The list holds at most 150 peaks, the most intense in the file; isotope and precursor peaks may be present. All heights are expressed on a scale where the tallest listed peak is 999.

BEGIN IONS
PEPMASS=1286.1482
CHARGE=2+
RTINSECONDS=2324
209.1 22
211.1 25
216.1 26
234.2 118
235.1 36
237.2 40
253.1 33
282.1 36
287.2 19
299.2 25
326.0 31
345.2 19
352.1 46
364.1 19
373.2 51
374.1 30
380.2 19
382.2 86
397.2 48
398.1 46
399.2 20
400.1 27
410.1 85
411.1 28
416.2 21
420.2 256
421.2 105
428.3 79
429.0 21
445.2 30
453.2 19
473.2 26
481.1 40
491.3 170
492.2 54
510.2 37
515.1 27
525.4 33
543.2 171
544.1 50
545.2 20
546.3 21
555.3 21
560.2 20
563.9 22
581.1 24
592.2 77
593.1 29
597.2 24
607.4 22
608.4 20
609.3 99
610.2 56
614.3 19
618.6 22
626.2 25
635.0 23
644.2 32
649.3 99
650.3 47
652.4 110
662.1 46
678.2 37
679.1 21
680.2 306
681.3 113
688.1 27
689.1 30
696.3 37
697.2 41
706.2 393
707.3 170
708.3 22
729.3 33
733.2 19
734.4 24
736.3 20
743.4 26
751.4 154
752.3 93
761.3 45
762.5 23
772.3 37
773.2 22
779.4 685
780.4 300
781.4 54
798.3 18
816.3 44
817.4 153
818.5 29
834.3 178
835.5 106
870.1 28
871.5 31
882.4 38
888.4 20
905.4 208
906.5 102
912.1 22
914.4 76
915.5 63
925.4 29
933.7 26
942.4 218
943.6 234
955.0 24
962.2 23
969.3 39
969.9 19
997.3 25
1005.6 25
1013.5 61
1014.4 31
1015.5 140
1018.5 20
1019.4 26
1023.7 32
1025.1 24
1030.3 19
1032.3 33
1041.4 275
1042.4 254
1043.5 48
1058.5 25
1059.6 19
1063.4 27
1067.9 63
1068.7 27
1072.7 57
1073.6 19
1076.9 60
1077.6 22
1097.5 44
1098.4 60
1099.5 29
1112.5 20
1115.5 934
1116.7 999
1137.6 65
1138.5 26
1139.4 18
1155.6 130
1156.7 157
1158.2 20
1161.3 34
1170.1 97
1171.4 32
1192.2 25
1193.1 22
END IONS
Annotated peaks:
y2 234.2
y3 420.2
y4 491.3
y5 592.2
y6 649.3
y7 706.2
y8 834.3
y9 905.4
y10 1018.5
y11 1115.5
y19++ 1015.5
b3 299.2
b4 428.3
b5 543.2
b6 680.2
b7 779.4
b8 942.4
b9 1041.4
b10 1155.6
y2-H2O 216.1
y4-H2O 473.2
y8-H2O 816.3
y8-NH3 817.4
b3-NH3 282.1
b4-H2O 410.1
b7-H2O 761.3
b8-NH3 925.4
a6 652.4
a7 751.4
a8 914.4
a9 1013.5
y4 iso1 492.2
b5 iso1 544.1
y5 iso1 593.1
y6 iso1 650.3
b6 iso1 681.3
y7 iso1 707.3
b7 iso1 780.4
y8-NH3 iso1 818.5
y8 iso1 835.5
y9 iso1 906.5
Top candidate: AVKEDHVYVNSVDPLAQGGTAWSK
Confidence in the match: 99%
Other possibilities: n/a
Mods: none
Chemical formula: C114H175N31O37
Matched intensity: 55%
Species: Bacillus subtilis
Measured neutral mass: 2570.282 Da
Residues whose order the peaks leave open: A1-K3, S11-D13, S23-K24

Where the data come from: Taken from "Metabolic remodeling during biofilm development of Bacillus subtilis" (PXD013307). Organism: Bacillus subtilis subsp. subtilis NCIB 3610 = ATCC 6051 = DSM 10. Experimental condition: strain: NCIB 3610; material: pellicle biofilm cells; time: 32 h. Proteins were cut into peptides with trypsin. Which fragmentation method? HCD. Low-resolution MS/MS; allow 0.5 m/z on fragment masses.